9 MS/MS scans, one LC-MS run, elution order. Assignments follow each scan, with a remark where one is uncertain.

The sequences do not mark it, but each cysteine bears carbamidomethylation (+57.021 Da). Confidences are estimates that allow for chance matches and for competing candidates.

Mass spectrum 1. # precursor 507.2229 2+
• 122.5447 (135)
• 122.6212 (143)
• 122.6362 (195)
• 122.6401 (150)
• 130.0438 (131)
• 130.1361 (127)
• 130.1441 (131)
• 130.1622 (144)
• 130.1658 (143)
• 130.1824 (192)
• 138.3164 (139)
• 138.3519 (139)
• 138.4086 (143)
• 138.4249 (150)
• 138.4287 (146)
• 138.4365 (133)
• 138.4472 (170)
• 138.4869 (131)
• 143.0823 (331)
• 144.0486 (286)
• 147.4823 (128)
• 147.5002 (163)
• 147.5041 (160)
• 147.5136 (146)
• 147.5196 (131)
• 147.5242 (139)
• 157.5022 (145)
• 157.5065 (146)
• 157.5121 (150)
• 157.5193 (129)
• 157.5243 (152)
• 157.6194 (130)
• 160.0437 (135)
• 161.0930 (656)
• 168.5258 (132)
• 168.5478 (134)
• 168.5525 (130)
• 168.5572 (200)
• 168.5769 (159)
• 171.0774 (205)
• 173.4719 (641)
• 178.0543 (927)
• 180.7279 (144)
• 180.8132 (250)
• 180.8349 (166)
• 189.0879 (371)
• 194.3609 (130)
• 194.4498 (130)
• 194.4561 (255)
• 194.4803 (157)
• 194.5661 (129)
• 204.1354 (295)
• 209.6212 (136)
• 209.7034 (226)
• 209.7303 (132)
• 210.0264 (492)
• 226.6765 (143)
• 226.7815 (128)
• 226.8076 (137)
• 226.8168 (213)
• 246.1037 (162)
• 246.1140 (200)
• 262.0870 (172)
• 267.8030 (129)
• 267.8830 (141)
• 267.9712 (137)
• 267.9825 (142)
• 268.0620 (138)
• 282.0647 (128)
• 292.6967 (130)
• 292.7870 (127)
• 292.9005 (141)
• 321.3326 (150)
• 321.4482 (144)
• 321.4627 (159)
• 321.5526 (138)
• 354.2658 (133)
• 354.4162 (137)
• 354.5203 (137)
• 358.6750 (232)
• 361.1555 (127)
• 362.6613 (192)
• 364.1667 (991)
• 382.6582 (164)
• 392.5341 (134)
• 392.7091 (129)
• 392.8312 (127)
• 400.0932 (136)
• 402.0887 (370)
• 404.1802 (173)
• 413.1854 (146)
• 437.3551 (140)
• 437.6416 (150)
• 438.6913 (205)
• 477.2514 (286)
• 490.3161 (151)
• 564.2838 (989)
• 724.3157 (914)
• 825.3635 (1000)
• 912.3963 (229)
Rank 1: TSTCSICGK [99%]
Identified fragments: y2 at 204.1354, y3 at 364.1667, y4 at 477.2514, y5 at 564.2838, y6 at 724.3157, y6++ at 362.6613, y7 at 825.3635, y7++ at 413.1854, y8 at 912.3963, b2 at 189.0879, y7-H2O++ at 404.1802, b2-H2O at 171.0774, a2 at 161.0930, internal CSI at 361.1555

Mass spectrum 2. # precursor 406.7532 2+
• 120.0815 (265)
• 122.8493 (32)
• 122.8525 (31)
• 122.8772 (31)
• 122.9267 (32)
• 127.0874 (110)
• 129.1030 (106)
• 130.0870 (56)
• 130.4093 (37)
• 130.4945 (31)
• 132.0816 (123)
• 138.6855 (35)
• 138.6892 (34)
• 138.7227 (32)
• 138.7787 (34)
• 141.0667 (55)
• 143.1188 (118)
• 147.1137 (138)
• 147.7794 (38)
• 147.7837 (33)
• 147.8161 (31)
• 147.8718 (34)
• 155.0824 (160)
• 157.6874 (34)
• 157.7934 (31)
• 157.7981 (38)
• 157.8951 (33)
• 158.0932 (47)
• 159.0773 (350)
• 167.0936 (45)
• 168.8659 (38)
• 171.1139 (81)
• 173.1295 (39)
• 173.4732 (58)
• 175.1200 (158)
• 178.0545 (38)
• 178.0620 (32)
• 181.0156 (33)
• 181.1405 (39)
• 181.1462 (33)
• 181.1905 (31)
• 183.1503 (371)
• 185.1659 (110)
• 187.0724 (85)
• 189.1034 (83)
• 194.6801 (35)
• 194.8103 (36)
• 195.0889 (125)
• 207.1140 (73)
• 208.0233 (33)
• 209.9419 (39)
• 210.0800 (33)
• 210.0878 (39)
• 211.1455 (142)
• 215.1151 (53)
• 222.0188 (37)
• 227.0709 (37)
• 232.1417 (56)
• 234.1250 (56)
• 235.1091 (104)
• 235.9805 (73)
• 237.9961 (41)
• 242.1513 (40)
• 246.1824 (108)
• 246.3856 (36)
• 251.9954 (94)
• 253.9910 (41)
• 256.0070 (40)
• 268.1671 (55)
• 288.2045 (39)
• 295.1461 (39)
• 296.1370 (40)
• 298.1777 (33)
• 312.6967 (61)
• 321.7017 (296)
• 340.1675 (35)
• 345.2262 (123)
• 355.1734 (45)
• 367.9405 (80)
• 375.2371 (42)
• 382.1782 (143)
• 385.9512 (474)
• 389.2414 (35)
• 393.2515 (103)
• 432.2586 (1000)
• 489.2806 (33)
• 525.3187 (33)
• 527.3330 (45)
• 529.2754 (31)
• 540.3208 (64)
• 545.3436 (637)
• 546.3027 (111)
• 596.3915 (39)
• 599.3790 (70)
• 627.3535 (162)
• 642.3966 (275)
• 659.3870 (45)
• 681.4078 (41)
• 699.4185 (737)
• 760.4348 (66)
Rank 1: IGPLSLGR [99%]
Identified fragments: y1 at 175.1200, y2 at 232.1417, y3 at 345.2262, y4 at 432.2586, y5 at 545.3436, y6 at 642.3966, y6++ at 321.7017, y7 at 699.4185, b2 at 171.1139, b3 at 268.1671, y1-NH3 at 158.0932, y2-NH3 at 215.1151, y5-H2O at 527.3330, y6-H2O++ at 312.6967, y7-H2O at 681.4078, a2 at 143.1188, internal PLS at 298.1777

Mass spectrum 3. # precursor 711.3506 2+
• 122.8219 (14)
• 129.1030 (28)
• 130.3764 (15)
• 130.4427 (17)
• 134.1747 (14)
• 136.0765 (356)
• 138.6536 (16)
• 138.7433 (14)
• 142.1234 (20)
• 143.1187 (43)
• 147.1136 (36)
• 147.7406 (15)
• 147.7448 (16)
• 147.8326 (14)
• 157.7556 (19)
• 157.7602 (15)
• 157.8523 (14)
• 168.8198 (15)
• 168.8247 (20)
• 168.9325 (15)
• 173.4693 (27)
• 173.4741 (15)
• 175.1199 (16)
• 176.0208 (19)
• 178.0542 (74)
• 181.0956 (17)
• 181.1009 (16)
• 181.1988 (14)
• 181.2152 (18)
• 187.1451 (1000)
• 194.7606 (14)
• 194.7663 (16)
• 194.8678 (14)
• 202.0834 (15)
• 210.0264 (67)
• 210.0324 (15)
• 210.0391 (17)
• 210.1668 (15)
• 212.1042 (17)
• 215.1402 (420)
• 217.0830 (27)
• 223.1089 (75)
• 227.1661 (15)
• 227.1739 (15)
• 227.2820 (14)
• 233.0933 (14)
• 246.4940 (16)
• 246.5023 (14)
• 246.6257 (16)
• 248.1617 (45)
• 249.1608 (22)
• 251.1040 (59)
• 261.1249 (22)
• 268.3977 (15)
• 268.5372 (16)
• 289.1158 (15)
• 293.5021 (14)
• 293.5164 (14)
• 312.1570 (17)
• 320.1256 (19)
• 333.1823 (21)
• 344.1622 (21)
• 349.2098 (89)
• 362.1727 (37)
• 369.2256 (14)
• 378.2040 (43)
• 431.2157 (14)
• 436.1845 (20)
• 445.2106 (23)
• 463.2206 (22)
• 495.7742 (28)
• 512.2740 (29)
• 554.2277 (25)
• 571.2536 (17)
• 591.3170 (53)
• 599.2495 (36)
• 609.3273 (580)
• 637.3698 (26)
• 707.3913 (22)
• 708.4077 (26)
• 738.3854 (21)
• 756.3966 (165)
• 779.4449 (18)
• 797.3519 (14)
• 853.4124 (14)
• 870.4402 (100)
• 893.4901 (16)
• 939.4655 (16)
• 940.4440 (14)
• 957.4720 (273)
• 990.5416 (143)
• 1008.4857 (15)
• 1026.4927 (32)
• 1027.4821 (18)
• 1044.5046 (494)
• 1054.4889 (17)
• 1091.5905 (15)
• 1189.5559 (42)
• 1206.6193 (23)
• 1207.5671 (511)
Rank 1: TLYSSNFPYTTK [99%]
Identified fragments: y1 at 147.1136, y2 at 248.1617, y3 at 349.2098, y4 at 512.2740, y5 at 609.3273, y6 at 756.3966, y7 at 870.4402, y8 at 957.4720, y9 at 1044.5046, y10 at 1207.5671, b2 at 215.1402, b3 at 378.2040, y1-H2O at 129.1030, y5-H2O at 591.3170, y6-H2O at 738.3854, y7-NH3 at 853.4124, y8-H2O at 939.4655, y8-NH3 at 940.4440, y9-H2O at 1026.4927, y9-NH3 at 1027.4821, y10-H2O at 1189.5559, a2 at 187.1451, internal SN at 202.0834, internal YS-CO at 223.1089, internal YS-H2O at 233.0933, internal YS at 251.1040, internal PY at 261.1249, internal SSN at 289.1158, internal PYT-H2O at 344.1622, internal PYT at 362.1727, internal SSNF at 436.1845, internal PYTT at 463.2206, Imm-Y at 136.0765
Another precursor seems to contribute: LTDTPNAAYSLVR (2+, m/z 710.88): y1 at 175.1199, b4 at 431.2157, y5 at 637.3698, y6 at 708.4077, y7 at 779.4449, y8 at 893.4901, y9 at 990.5416, y10 at 1091.5905, y11 at 1206.6193

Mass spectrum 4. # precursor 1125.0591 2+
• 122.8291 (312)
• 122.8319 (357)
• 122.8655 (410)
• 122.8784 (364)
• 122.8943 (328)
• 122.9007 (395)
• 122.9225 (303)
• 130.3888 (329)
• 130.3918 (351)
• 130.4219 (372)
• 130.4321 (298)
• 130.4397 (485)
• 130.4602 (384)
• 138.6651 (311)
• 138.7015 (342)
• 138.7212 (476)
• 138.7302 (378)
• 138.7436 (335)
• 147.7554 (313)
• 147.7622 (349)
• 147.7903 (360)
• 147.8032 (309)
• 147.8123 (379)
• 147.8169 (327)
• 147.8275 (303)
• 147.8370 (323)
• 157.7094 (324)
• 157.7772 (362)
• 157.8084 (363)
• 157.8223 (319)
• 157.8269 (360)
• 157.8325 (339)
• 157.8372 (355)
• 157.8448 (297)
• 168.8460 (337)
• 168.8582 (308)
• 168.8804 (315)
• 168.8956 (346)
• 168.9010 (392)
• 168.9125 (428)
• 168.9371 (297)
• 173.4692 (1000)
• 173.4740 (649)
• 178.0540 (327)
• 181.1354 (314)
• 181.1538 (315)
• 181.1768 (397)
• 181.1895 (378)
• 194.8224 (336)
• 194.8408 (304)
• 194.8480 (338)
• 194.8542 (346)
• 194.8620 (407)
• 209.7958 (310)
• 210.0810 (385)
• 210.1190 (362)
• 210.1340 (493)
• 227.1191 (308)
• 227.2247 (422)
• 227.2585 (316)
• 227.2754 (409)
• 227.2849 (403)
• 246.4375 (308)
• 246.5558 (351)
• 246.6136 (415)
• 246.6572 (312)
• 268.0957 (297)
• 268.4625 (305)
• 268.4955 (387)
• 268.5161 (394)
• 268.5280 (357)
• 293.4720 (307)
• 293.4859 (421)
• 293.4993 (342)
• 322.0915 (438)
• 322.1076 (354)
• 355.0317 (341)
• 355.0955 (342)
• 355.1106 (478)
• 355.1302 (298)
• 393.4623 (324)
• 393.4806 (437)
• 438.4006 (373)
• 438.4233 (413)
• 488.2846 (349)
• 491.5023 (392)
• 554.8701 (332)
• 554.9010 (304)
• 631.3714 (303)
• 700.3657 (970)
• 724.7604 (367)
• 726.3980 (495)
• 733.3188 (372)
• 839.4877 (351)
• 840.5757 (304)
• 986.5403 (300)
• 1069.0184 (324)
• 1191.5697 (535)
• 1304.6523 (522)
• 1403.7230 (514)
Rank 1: IPGSDYNVVINDYVPDAELR [90%]
Identified fragments: y4 at 488.2846, y6 at 700.3657, y10 at 1191.5697, y11 at 1304.6523, y12 at 1403.7230

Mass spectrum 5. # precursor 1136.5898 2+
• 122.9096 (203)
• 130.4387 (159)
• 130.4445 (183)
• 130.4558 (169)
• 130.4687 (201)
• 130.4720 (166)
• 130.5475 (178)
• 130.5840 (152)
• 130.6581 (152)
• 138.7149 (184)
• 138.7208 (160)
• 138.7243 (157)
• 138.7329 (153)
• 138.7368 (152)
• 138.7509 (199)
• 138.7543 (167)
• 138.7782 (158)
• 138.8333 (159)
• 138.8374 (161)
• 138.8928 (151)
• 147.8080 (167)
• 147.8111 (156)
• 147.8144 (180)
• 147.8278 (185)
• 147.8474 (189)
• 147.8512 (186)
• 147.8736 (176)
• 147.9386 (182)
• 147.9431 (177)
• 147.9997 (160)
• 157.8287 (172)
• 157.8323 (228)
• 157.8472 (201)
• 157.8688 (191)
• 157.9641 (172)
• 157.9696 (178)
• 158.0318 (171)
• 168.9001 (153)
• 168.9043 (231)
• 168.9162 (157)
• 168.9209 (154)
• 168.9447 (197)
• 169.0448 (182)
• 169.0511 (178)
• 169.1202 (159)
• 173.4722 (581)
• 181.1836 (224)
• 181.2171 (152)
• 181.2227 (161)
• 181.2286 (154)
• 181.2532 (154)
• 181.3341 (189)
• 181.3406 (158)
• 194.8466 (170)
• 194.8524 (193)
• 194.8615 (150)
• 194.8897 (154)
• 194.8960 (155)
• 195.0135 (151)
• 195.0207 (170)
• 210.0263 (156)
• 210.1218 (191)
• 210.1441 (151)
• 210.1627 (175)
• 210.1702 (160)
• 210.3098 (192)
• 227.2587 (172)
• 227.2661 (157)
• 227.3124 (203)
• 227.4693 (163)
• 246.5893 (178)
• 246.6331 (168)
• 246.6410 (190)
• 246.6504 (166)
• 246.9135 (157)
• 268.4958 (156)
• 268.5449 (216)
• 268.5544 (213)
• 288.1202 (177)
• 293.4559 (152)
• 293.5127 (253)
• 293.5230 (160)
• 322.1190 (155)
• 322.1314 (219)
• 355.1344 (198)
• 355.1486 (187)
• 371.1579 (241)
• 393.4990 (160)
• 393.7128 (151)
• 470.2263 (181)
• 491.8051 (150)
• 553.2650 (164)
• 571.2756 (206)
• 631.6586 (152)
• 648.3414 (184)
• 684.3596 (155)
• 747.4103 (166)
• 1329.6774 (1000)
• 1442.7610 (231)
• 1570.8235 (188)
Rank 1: TGETVTIQLPENEIVCDIIK [90%]
Identified fragments: y5 at 648.3414, y6 at 747.4103, y11 at 1329.6774, y12 at 1442.7610, y13 at 1570.8235, b3 at 288.1202, b4-H2O at 371.1579, b5-H2O at 470.2263, b6-H2O at 571.2756, b7-H2O at 684.3596

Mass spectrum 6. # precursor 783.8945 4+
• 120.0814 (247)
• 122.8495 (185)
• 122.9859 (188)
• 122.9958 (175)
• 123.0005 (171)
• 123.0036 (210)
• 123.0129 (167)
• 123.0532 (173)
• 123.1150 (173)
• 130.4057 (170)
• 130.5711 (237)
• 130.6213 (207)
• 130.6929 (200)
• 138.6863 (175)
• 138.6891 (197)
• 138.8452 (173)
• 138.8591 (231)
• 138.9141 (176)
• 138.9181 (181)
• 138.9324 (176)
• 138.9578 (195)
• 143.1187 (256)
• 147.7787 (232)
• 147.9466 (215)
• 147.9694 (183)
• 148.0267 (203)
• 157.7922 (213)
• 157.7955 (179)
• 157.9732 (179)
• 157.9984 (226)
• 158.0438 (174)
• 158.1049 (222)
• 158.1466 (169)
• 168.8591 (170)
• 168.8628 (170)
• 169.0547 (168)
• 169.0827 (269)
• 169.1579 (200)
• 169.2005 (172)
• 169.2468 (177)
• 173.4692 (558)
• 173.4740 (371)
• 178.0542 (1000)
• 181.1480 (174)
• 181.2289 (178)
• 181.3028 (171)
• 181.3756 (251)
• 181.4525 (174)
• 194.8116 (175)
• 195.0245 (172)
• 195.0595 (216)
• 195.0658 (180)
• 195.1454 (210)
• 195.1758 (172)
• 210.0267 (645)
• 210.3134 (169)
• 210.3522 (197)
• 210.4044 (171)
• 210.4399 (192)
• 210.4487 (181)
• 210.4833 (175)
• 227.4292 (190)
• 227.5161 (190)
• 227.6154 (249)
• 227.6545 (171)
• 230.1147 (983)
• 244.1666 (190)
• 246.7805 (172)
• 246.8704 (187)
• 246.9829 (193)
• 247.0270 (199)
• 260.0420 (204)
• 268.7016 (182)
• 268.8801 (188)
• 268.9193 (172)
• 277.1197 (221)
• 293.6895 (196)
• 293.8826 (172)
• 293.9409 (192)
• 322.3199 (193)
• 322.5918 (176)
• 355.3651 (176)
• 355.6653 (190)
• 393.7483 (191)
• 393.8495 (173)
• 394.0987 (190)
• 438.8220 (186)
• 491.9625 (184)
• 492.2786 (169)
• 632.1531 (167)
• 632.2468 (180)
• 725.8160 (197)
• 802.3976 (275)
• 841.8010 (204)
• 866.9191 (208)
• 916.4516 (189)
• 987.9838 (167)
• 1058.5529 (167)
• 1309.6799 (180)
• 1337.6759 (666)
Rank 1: LNDNASLAIFELVETETDVNNSEEIKPK [60%]
Identified fragments: y2 at 244.1666, y9 at 1058.5529, y14++ at 802.3976, y15++ at 866.9191, y16++ at 916.4516, Imm-F at 120.0814

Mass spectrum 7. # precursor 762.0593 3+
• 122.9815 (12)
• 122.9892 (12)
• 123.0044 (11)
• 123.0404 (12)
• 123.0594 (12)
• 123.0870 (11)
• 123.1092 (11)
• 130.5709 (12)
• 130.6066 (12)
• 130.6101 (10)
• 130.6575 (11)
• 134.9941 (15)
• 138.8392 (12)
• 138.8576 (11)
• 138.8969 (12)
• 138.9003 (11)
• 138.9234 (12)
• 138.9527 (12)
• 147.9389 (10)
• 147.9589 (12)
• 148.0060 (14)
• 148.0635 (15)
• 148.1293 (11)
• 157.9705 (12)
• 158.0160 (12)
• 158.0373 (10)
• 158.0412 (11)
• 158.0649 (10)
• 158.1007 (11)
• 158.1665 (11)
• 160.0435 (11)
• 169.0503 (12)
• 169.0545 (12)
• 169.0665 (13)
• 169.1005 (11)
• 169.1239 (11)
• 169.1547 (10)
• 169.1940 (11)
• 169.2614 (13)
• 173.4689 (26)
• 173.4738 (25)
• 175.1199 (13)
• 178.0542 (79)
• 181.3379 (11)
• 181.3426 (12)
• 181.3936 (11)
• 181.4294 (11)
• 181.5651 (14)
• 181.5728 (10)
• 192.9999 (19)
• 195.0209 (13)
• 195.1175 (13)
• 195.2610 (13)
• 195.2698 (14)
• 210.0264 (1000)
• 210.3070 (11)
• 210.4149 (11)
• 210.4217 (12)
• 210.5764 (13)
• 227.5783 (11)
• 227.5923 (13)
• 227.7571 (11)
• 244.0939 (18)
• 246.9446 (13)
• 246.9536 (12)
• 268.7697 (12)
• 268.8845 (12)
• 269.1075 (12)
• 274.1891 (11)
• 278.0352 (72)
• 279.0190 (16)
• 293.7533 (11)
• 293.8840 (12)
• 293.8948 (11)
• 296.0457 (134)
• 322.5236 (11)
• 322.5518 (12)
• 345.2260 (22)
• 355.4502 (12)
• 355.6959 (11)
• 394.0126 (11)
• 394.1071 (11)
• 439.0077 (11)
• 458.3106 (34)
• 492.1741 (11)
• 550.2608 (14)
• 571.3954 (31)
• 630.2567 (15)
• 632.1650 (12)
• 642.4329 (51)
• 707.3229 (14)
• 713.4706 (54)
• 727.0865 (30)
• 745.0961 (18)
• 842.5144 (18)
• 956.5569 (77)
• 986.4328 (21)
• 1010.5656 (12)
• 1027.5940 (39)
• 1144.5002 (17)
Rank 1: GTPGMTGADLENLANEAALIAVR [90%]
Identified fragments: y1 at 175.1199, y2 at 274.1891, y3 at 345.2260, y4 at 458.3106, y5 at 571.3954, y6 at 642.4329, y7 at 713.4706, y8 at 842.5144, y9 at 956.5569, y10 at 1027.5940, b12 at 1144.5002, y10-NH3 at 1010.5656

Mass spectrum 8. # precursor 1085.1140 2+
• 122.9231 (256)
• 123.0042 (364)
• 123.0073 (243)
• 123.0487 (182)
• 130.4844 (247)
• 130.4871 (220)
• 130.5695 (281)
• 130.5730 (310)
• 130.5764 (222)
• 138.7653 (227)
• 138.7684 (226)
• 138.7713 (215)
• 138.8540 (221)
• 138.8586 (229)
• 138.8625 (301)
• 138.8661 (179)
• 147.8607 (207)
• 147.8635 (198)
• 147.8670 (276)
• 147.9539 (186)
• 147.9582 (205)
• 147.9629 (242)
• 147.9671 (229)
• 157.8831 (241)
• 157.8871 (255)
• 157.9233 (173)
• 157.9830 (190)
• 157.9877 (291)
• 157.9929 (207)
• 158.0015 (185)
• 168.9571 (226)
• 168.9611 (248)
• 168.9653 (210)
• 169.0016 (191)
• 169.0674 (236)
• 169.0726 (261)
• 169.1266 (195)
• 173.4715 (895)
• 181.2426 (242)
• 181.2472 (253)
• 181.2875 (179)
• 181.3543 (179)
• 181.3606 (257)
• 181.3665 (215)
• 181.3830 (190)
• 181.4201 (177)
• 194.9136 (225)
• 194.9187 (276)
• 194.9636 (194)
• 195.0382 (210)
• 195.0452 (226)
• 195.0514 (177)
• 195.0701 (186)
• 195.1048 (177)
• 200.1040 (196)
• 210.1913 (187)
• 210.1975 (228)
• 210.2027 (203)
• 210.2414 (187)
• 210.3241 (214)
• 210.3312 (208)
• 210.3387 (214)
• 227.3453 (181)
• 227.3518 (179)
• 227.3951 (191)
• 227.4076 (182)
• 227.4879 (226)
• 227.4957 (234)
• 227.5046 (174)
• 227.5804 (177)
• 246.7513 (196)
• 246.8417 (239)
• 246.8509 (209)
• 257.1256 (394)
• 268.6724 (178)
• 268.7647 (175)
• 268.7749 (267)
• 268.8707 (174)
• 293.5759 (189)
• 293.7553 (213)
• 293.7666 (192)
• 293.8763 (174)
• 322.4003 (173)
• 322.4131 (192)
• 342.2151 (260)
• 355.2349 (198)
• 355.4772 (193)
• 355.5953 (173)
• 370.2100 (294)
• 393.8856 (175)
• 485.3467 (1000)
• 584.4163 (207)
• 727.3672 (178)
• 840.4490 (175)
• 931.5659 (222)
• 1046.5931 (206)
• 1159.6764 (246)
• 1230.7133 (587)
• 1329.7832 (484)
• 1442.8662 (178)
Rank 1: AQGILDEIVALDAFEVPIKK [99%]
Identified fragments: y4 at 485.3467, y5 at 584.4163, y8 at 931.5659, y9 at 1046.5931, y10 at 1159.6764, y11 at 1230.7133, y12 at 1329.7832, y13 at 1442.8662, b2 at 200.1040, b3 at 257.1256, b4 at 370.2100, b7 at 727.3672, b8 at 840.4490, a4 at 342.2151

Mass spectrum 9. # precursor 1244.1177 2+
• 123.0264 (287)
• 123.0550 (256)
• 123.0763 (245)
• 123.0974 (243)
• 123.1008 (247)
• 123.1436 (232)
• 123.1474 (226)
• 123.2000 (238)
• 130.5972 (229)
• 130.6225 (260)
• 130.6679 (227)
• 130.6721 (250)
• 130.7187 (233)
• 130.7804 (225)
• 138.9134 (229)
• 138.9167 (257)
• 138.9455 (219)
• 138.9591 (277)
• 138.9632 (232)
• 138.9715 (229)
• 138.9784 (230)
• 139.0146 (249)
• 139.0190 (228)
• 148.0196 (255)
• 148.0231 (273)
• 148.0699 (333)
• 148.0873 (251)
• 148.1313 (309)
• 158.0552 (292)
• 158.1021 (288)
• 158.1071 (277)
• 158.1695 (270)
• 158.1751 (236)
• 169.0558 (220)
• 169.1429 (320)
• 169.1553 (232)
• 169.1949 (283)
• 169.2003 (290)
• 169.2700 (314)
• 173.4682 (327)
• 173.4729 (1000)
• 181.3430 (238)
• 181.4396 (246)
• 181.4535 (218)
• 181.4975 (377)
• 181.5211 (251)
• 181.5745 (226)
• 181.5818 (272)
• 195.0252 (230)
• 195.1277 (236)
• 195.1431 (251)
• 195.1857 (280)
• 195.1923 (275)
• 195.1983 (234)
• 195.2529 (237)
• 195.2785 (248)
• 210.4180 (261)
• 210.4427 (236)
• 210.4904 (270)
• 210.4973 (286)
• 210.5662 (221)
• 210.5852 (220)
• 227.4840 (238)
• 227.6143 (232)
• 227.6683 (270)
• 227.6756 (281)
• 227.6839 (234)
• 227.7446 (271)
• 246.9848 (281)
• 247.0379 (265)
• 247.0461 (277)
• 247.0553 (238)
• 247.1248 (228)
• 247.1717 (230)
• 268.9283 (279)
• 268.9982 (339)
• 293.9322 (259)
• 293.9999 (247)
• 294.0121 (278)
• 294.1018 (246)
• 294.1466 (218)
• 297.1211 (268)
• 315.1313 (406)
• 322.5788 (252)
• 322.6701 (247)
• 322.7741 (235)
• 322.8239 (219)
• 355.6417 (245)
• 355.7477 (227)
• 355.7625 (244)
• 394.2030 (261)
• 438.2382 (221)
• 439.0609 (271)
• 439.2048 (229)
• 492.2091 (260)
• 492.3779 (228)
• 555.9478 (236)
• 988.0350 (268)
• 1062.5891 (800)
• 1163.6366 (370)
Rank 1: ENALFDDFTGTLTPSVDILYQK [60%]
Identified fragments: y3 at 438.2382, y9 at 1062.5891, y10 at 1163.6366, b3 at 315.1313, b3-H2O at 297.1211

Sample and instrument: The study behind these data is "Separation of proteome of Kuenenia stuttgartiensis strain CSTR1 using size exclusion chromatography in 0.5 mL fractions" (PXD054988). Species of origin: Candidatus Kuenenia stuttgartensis. French press lysis, SEC (Superdex 200, 100 mM ammonium bicarbonate), GAPDH internal standard, DTT/IAA, trypsin digestion, C18 desalting, nano-LC-MS/MS on Orbitrap Fusion, 60 min gradient. Sample details: run type: fraction series; strain: CSTR1; material: cell extract; extract: size exclusion fraction F4 (0.5 mL); fraction: F4. For digestion, trypsin was used. The mass spectrometer used was Orbitrap Fusion, with HCD as the fragmentation method.